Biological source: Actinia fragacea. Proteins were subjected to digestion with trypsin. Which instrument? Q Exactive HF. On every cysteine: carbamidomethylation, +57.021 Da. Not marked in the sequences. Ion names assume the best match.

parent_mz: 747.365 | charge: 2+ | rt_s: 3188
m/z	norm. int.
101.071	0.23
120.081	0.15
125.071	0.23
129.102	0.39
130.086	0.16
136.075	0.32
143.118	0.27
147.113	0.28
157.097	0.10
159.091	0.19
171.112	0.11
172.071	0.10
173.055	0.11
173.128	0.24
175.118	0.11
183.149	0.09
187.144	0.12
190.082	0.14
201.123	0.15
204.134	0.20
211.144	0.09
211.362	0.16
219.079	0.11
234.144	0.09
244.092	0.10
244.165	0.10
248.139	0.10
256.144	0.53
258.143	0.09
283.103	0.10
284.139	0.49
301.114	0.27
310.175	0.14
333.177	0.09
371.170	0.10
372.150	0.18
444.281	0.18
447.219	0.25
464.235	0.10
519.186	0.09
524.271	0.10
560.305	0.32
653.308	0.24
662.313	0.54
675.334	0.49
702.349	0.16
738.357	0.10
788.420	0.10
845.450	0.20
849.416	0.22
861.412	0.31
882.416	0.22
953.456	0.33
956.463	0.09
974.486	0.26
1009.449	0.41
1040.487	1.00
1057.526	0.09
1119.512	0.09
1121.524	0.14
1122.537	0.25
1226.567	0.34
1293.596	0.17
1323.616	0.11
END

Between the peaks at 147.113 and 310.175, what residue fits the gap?
Peak-to-peak difference 163.062; matches tyrosine (Y), residue mass 163.063.

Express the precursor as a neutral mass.
Computed: 1492.715 Da. Method: (m/z − 1.00728) × 2.

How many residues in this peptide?
It contains 13 residues.

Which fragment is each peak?
  147.113 y1 +K
  310.175 y2 +Y
  524.271 y4 +DV
  653.308 y5 +E
  882.416 y7 +TQ
  953.456 y8 +A
  1040.487 y9 +S
  1226.567 y10 +W
  1323.616 y11 +P
  662.313 y11^2
  171.112 b2 +GL
  129.102 y1-H2O
  130.086 y1-NH3
  143.118 a2
  738.357 parent-H2O^2
  371.170 int(PWS)
  101.071 imm. Q
  136.075 imm. Y
  159.091 imm. W

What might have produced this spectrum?
1. GLPWSATQEDVYK (99%)

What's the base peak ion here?
It is y9 at m/z 1040.487: the last 9 residues (SATQEDVYK), charge 1+.

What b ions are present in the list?
b2.

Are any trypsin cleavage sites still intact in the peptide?
No site was missed.

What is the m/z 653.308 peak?
m/z 653.308 is y5: the last 5 residues (EDVYK), charge 1+.